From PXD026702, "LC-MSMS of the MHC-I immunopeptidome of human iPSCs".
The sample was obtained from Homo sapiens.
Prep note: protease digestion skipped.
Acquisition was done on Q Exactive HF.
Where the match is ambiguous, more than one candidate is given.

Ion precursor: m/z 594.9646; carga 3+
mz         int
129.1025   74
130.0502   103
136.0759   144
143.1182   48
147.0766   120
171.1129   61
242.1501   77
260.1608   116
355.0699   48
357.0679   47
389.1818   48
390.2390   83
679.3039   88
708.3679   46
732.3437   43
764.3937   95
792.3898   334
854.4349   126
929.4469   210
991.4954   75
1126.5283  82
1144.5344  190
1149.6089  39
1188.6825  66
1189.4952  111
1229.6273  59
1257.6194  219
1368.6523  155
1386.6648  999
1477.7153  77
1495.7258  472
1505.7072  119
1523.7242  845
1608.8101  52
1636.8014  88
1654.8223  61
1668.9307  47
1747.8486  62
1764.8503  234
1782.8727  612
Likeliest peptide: [Acetyl]-TDRYTIHSQLEHLQ
Probability: 0.99
Alternatives: none in contention
Formula: C77H119N23O26 | Calculated monoisotopic mass: 1781.8697 Da | Mass error: +1.3 ppm | Explained intensity: 82% | Organism: Homo sapiens | Precursor neutral mass: 1781.872 Da
Assignments:
y1 147.0766
y2 260.1608
y7 854.4349
y8 991.4954
b5 679.3039
b6 792.3898
b7 929.4469
b9 1144.5344
b10 1257.6194
b11 1386.6648
b12 1523.7242
b13 1636.8014
y1-NH3 130.0502
y2-H2O 242.1501
b9-H2O 1126.5283
b11-H2O 1368.6523
b12-H2O 1505.7072
a6 764.3937
a10 1229.6273
a12 1495.7258
a13 1608.8101
parent 1782.8727
Imm-Y 136.0759